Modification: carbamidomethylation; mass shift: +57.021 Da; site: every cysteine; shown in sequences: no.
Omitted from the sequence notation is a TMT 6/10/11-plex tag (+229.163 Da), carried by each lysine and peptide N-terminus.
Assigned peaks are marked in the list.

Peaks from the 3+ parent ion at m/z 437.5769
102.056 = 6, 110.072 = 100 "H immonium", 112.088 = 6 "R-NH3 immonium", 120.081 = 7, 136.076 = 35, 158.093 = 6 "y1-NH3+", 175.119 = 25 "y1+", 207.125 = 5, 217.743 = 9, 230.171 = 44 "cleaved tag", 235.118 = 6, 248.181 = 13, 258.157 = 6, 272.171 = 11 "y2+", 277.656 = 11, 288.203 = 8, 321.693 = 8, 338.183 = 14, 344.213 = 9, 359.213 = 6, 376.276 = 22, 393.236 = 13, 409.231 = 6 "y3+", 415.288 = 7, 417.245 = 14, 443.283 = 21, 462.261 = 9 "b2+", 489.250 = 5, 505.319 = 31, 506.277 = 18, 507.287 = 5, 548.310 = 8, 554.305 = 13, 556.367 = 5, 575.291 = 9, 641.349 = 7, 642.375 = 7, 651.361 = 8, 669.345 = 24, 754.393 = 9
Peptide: MTVNNLHPR
Estimated confidence: probable
Monoisotopic mass: 1309.7128 Da | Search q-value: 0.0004 | Precursor neutral mass: 1309.709 Da | Order taken from the database: M1-T2, V3-L6
Further peaks fit a co-eluting peptide: DETYKPHLER [z=4] - 417.25 (y3+); 554.31 (y4+); 575.29 (b3+); 651.36 (y5+)

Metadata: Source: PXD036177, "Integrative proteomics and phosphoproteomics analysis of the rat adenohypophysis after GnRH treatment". Species: Rattus norvegicus. Conditions of this sample: material: adenohypophysis; multiplexed conditions: negative control and GnRH (gonadorelin) treated. The protease used was trypsin. Which instrument and fragmentation? Q Exactive HF and HCD.